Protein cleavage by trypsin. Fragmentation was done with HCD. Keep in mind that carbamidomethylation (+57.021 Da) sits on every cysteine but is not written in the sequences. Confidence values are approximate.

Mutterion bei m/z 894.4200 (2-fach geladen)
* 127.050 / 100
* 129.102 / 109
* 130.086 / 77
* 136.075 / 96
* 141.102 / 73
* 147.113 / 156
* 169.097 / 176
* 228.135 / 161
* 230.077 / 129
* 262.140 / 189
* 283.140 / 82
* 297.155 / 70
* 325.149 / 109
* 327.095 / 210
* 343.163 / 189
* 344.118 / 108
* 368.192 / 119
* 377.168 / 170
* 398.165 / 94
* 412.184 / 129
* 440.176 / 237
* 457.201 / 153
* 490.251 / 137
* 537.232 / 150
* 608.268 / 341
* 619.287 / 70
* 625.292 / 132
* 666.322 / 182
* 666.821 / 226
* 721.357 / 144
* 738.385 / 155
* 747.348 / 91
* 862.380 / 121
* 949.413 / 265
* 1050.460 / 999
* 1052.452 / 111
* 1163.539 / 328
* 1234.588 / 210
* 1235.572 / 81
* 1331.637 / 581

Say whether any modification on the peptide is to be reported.
No modification to report.

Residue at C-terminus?
Lysine, i.e. K.

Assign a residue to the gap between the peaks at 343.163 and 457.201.
Difference 114.038, in line with asparagine (N) (residue mass 114.043).

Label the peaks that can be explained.
147.113 [y1], 262.140 [y2], 377.168 [y3], 490.251 [y4], 619.287 [y5], 747.348 [y6], 862.380 [y7], 949.413 [y8], 1050.460 [y9], 1163.539 [y10], 1234.588 [y11], 1331.637 [y12], 666.322 [y12^2], 228.135 [b3], 343.163 [b4], 457.201 [b5], 625.292 [b7], 738.385 [b8], 129.102 [y1-H2O], 130.086 [y1-NH3], 325.149 [b4-H2O], 440.176 [b5-NH3], 537.232 [b6-NH3], 608.268 [b7-NH3], 721.357 [b8-NH3], 141.102 [PA-CO internal], 169.097 [PA internal], 230.077 [DN internal], 283.140 [NPA internal], 398.165 [DNPA internal], 666.821 [y12^2 M+1]

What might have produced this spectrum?
GGIDNPAITSDQELDDK
ID confidence: 0.99
Could also be: none

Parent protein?
Rho GTPase-activating protein 5 (ARHGAP5, Q13017), residues 1209 to 1225.

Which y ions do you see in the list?
y1, y2, y3, y4, y5, y6, y7, y8, y9, y10, y11 and y12.